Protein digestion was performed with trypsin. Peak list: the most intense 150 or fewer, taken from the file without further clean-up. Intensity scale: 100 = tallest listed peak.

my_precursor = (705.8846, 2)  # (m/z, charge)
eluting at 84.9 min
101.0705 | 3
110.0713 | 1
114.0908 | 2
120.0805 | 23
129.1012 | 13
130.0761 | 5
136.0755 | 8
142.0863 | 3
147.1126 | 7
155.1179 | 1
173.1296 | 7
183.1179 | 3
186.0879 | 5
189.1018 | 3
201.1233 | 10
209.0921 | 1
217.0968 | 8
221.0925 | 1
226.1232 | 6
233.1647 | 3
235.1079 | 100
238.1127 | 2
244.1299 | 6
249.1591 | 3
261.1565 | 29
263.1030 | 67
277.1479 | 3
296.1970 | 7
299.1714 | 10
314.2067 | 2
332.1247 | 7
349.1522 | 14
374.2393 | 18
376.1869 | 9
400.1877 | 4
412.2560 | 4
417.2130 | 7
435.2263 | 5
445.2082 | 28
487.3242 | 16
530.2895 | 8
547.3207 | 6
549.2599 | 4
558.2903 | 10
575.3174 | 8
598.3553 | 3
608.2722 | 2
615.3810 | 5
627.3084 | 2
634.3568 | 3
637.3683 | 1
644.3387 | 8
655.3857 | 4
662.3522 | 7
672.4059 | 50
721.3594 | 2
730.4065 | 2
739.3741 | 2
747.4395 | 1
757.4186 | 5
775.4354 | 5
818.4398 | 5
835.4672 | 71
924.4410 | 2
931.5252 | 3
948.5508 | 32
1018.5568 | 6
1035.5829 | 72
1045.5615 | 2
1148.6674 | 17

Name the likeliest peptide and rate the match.
N(+0.98)FLSLYGQLLNK
Estimated confidence: 99%

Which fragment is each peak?
101.0705 Imm-Q
120.0805 Imm-F
129.1012 y1-H2O
136.0755 Imm-Y
147.1126 y1
173.1296 internal LS-CO
186.0879 internal GQ
201.1233 internal LS
221.0925 internal YG
235.1079 a2
244.1299 y2-NH3
261.1565 y2
263.1030 b2
296.1970 internal LSL-H2O
299.1714 internal GQL
314.2067 internal LSL
349.1522 internal YGQ
374.2393 y3
376.1869 b3
412.2560 internal GQLL
445.2082 b4-H2O
487.3242 y4
558.2903 b5-H2O
598.3553 y5-NH3
615.3810 y5
672.4059 y6
721.3594 b6-H2O
818.4398 y7-NH3
835.4672 y7
924.4410 b8
931.5252 y8-NH3
948.5508 y8
1018.5568 y9-NH3
1035.5829 y9
1148.6674 y10